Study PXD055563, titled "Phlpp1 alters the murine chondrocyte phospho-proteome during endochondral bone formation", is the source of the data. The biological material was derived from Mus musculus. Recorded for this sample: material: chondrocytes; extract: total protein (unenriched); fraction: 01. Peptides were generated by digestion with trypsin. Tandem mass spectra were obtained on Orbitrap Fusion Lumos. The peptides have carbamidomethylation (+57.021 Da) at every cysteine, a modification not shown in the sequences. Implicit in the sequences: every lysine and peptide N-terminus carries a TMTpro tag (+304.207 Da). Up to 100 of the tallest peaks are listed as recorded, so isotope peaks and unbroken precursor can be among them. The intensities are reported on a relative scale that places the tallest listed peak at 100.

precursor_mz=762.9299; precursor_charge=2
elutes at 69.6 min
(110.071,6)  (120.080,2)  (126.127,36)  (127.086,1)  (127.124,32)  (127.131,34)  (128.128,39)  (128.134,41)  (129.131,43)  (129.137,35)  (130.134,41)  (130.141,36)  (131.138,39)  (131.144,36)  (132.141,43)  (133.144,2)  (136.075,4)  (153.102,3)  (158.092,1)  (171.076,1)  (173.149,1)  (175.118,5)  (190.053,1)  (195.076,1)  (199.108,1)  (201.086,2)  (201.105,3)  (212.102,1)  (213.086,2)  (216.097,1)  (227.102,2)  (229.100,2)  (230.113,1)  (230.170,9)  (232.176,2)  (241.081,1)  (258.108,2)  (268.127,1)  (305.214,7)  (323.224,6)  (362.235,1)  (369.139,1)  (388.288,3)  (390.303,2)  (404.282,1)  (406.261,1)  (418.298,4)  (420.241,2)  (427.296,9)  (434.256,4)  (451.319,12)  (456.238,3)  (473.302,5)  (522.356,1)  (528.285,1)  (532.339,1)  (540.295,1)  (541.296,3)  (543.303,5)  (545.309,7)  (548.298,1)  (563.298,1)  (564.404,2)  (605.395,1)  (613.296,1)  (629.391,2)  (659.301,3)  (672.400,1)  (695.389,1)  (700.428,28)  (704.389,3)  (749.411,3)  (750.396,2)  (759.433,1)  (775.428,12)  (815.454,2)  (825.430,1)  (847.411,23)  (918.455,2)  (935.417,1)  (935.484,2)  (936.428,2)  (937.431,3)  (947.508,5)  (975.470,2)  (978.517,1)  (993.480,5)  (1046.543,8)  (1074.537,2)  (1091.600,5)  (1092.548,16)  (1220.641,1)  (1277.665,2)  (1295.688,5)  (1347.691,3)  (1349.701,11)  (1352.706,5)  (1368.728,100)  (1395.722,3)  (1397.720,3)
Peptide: ELYDAGVK, carrying a sodium ion in place of a proton (+21.982 Da) at an undetermined site (low, 40%)
Neutral mass: 1523.845 Da
Labelled peaks:
132.141  reporter ion
129.131  reporter ion
128.134  reporter ion
130.134  reporter ion
131.138  reporter ion
128.128  reporter ion
131.144  reporter ion
130.141  reporter ion
126.127  reporter ion
129.137  reporter ion
127.131  reporter ion
127.124  reporter ion
847.411  b4
451.319  y1
1046.543  a7
305.214  tag ion
1091.600  y7
434.256  b1
136.075  Y immonium
1074.537  b7
975.470  b6
918.455  b5
815.454  y5
133.144  reporter ion
978.517  y6
406.261  a1